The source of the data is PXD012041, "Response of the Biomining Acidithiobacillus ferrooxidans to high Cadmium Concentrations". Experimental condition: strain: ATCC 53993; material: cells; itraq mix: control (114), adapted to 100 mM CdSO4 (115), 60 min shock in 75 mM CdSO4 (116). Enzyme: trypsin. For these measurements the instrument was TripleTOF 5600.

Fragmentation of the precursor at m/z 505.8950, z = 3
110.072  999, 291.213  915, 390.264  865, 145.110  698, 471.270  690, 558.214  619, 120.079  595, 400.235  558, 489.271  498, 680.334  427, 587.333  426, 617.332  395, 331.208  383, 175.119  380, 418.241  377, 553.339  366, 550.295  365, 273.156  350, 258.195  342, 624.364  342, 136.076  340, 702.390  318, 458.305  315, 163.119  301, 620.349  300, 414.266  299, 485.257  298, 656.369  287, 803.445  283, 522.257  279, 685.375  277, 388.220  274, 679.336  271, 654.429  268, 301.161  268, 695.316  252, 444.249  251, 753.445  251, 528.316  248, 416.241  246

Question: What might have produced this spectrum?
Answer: [iTRAQ4plex]-LYEEAAHYC[Methylthio]AR (confidence 99%)

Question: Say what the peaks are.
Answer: 175.12: y1; 558.21: y4; 258.20: b1; 550.30: b3; 679.34: b4; 110.07: imm(H); 136.08: imm(Y); 145.11: tag ion

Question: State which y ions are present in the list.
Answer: y1 and y4.

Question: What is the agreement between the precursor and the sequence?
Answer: Using the theoretical m/z of 505.8995, one obtains an error of -9.0 ppm.